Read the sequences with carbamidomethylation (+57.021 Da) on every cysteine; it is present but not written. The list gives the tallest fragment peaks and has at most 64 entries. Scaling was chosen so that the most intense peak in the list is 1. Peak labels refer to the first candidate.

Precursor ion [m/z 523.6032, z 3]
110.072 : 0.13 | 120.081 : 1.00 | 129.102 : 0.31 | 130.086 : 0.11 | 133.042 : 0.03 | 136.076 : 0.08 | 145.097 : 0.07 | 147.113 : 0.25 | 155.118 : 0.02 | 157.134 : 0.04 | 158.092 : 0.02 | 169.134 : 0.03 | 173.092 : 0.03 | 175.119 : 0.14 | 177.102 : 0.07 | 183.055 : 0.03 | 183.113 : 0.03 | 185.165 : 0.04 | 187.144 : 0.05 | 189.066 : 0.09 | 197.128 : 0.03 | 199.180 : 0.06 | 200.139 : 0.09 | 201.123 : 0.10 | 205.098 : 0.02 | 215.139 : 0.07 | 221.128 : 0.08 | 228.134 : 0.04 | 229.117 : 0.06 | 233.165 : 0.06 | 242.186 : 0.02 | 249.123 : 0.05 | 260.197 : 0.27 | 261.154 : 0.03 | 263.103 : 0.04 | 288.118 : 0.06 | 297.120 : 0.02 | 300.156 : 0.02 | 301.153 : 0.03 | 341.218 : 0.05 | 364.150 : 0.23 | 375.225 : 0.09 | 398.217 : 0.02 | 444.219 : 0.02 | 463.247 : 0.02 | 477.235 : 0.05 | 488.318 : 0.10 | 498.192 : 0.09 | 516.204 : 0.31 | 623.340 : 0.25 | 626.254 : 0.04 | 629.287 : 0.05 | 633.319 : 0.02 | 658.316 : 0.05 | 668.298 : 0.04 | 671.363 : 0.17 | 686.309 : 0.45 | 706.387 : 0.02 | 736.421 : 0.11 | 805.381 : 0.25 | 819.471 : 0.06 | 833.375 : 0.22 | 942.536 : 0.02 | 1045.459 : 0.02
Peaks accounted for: {"y1": 147.11, "y2": 260.20, "y3": 375.23, "y5": 623.34, "y6": 736.42, "b4": 516.20, "b5": 629.29, "b6": 686.31, "b7": 833.38, "y1-H2O": 129.10, "y1-NH3": 130.09, "y2-H2O": 242.19, "y11-H2O^2+": 633.32, "b4-H2O": 498.19, "b6-H2O": 668.30, "a6": 658.32, "a7": 805.38, "internal GF-CO": 177.10, "internal LT-CO": 187.14, "internal LT-H2O": 197.13, "internal DL-CO": 201.12, "internal GF": 205.10, "internal LT": 215.14, "internal TF-CO": 221.13, "internal DL": 229.12, "internal TF": 249.12, "internal FD": 263.10, "internal TFD": 364.15, "internal LTFD": 477.24, "immonium F": 120.08}
Putative peptide: ERN(deam)DLGFLTFDLK
Confidence: 0.95
Other candidates: none found
Monoisotopic mass: 1567.7882 Da | Precursor error: -0.3 ppm | Explained intensity: 74% | Backbone bonds with an ion: 8 of 12 | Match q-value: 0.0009 | Stretches of unproven order: E1-D4, T9-F10

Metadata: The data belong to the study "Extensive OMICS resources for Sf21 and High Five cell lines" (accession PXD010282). The study covers Spodoptera frugiperda and Trichoplusia ni. Sample conditions: strain: Sf21; material: cells; extract: tryptic peptides, high pH reversed-phase prefractionated; method: MaxQuant Andromeda peak list, HCD FTMS. Peptides were produced with trypsin as the protease. Processing: isotope clusters collapsed and converted to charge 1; other peaks left as measured.